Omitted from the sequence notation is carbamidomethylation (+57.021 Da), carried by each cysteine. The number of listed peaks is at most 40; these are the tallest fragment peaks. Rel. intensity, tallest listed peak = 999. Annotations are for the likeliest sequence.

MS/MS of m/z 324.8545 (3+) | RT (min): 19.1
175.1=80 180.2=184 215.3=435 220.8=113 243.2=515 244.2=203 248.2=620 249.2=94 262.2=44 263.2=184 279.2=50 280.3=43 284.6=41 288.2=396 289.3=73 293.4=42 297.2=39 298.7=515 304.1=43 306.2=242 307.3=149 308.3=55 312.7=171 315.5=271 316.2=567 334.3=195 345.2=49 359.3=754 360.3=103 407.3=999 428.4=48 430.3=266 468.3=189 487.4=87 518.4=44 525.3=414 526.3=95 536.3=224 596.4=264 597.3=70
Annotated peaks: {"359.3": "y3+", "298.7": "b6-H2O++", "288.2": "y2+", "430.3": "y4+", "596.4": "b6-H2O+", "334.3": "b7-H2O++", "468.3": "b4-H2O+", "180.2": "y3++", "263.2": "b5-H2O++", "360.3": "y3+ iso1", "487.4": "y5+", "175.1": "y1+"}
Proposed sequence: EKEVGAALR (confidence 99%)
Mods: none
Chemical formula: C41H73N13O14
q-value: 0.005
Measured neutral mass: 971.542 Da
Order not shown by the fragments: E1-V4

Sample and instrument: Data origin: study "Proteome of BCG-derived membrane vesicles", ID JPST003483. The sample is from Mycobacterium tuberculosis variant bovis BCG. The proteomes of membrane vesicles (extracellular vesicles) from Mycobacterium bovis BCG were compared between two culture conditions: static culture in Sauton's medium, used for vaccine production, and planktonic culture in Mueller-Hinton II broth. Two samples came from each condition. The sample: strain: BCG; material: membrane vesicles; extract: SDS-PAGE in-gel tryptic digest. Proteins were digested with trypsin. Instrument for these spectra: LTQ Orbitrap Velos Pro. Fragment tolerance: 0.5 m/z.